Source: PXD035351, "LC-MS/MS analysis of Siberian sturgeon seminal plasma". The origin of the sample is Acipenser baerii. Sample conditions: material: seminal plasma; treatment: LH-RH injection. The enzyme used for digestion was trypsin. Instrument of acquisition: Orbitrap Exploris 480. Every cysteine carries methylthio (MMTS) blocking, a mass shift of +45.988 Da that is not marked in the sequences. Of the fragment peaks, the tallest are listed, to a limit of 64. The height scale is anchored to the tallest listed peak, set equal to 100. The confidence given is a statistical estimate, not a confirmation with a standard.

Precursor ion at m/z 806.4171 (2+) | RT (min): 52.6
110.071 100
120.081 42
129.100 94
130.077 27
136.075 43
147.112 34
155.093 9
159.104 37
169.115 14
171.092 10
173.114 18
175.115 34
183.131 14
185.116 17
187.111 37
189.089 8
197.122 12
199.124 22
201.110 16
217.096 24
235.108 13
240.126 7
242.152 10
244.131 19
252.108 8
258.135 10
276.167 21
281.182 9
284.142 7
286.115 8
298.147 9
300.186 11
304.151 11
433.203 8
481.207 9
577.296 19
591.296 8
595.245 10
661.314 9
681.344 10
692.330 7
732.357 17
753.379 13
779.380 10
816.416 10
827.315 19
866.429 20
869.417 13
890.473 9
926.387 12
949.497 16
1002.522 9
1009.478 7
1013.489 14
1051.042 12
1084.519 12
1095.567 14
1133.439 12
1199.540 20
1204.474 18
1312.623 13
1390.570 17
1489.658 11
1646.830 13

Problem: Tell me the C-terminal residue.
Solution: K, that is, lysine.

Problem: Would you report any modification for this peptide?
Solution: No, none.

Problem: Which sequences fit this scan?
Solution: SVILDAFSSTSEEVK (90%)

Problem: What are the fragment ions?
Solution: 120.081 is Imm-F, 147.112 is y1, 187.111 is b2, 300.186 is b3, 591.296 is y5, 779.380 is y7, 1013.489 is y9, 1084.519 is y10, 1199.540 is y11, 1312.623 is y12

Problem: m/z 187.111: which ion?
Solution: The m/z 187.111 peak is b2, meaning the first 2 residues (SV), charge 1+.

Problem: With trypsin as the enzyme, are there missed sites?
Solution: None were missed.

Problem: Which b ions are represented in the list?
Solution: b2 and b3.